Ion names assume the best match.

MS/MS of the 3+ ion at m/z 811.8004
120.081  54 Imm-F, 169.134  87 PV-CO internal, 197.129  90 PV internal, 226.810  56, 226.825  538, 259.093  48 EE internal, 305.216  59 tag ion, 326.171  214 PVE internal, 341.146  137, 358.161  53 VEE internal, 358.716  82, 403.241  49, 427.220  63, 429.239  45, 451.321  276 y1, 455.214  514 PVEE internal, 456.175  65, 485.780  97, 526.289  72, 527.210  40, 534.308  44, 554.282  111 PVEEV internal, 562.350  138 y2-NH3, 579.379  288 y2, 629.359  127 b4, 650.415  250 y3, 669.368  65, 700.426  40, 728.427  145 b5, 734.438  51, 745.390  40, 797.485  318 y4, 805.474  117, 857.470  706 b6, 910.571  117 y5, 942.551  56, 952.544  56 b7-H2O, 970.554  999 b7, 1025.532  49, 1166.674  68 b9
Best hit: [TMTpro]-GD[Dehydrated]LGVEIPVEEVIFAQK[TMTpro]
Match confidence: 85%
Modified residues: a TMTpro tag on the N-terminus, dehydration on D2 and a TMTpro tag on K17 | Molecular formula: C100[13C]14H183N21[15N]4O32 | Intensity explained: 73% | Neutral mass: 2432.379 Da

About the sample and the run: Digestion: trypsin. Note that the instrument was Orbitrap Fusion Lumos.